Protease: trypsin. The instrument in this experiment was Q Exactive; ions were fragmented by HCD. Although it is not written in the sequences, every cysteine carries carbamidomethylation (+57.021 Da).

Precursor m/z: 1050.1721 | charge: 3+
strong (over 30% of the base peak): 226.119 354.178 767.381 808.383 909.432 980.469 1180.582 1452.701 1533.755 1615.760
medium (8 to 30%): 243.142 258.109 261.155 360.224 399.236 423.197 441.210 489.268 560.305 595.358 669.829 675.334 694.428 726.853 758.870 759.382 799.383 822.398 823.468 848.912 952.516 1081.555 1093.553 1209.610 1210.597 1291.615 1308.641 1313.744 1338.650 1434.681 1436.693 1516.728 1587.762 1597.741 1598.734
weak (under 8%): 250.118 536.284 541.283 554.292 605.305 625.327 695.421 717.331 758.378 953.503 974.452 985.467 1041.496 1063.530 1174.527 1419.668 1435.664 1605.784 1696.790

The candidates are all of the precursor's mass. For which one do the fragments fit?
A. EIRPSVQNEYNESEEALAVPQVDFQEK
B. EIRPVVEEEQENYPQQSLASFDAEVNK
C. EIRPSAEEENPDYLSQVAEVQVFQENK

B (EIRPVVEEEQENYPQQSLASFDAEVNK). Compare the matched b and y ions: 1 for A, 30 for B and 3 for C.

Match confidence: 99%
Marked peaks: 261.155 -> y2 +NK, 360.224 -> y3 +V, 489.268 -> y4 +E, 560.305 -> y5 +A, 675.334 -> y6 +D, 822.398 -> y7 +F, 909.432 -> y8 +S, 980.469 -> y9 +A, 1093.553 -> y10 +L, 1180.582 -> y11 +S, 1308.641 -> y12 +Q, 1436.693 -> y13 +Q, 1533.755 -> y14 +P, 767.381 -> y14++, 848.912 -> y15++ +Y, 399.236 -> b3 +EIR, 595.358 -> b5 +PV, 694.428 -> b6 +V, 823.468 -> b7 +E, 952.516 -> b8 +E, 1081.555 -> b9 +E, 541.283 -> b9++, 1209.610 -> b10 +Q, 605.305 -> b10++, 1338.650 -> b11 +E, 669.829 -> b11++, 1452.701 -> b12 +N, 726.853 -> b12++, 1615.760 -> b13 +Y, 808.383 -> b13++, 1291.615 -> y12-NH3, 1419.668 -> y13-NH3, 1516.728 -> y14-NH3, 758.378 -> y14-H2O++, 758.870 -> y14-NH3++, 1434.681 -> b12-H2O, 1435.664 -> b12-NH3, 1597.741 -> b13-H2O, 1598.734 -> b13-NH3, 799.383 -> b13-H2O++, 1587.762 -> a13, 226.119 -> internal PQ, 258.109 -> internal EQ, 354.178 -> internal PQQ, 441.210 -> internal PQQS, 554.292 -> internal PQQSL, 625.327 -> internal PQQSLA